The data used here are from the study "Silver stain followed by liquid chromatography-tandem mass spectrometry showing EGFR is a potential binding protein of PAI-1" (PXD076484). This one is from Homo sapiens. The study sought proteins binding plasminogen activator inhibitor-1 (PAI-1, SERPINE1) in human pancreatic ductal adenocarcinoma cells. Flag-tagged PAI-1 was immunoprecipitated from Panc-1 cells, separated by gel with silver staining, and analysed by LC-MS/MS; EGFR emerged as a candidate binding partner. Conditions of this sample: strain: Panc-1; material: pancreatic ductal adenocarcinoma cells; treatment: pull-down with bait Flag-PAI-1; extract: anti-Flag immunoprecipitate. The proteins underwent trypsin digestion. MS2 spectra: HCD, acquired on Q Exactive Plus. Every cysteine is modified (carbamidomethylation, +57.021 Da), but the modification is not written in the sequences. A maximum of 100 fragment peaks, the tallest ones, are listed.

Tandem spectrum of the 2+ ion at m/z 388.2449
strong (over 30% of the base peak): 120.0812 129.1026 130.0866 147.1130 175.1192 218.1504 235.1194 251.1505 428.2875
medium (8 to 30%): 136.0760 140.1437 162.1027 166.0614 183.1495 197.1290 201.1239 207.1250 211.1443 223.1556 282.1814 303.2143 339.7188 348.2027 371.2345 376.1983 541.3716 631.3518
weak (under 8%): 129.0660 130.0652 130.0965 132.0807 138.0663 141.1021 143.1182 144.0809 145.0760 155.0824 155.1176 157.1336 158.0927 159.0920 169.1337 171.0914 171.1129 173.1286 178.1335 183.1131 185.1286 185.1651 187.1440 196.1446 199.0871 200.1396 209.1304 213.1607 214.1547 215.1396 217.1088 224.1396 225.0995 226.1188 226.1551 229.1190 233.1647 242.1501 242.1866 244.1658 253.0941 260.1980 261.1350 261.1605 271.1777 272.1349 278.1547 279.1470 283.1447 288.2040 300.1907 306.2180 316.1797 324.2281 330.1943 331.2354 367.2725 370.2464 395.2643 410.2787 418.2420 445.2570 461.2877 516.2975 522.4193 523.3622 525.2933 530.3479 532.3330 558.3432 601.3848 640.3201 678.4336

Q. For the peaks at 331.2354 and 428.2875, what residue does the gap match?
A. For a gap of 97.0521, the match is proline (P), with residue mass 97.0528.

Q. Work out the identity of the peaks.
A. {"147.1130": "y1 +K", "218.1504": "y2 +A", "331.2354": "y3 +L", "428.2875": "y4 +P", "541.3716": "y5 +L", "678.4336": "y6 +H", "339.7188": "y6 2+", "235.1194": "b2 +PH", "348.2027": "b3 +L", "445.2570": "b4 +P", "558.3432": "b5 +L", "129.1026": "y1-H2O", "130.0866": "y1-NH3", "200.1396": "y2-H2O", "201.1239": "y2-NH3", "410.2787": "y4-H2O", "217.1088": "b2-H2O", "330.1943": "b3-H2O", "207.1250": "a2", "530.3479": "a5", "282.1814": "internal PLA", "324.2281": "internal LPL", "395.2643": "internal LPLA", "461.2877": "internal HLPL"}

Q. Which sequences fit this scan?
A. PHLPLAK [99%]

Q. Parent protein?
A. Zinc finger ZZ-type and EF-hand domain-containing protein 1 (ZZEF1, O43149), residues 2820 to 2826.

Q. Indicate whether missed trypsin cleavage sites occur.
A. Missed cleavages: none.

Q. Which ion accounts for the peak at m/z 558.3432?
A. Peak at m/z 558.3432, assigned b5: the first 5 residues (PHLPL), charge 1+.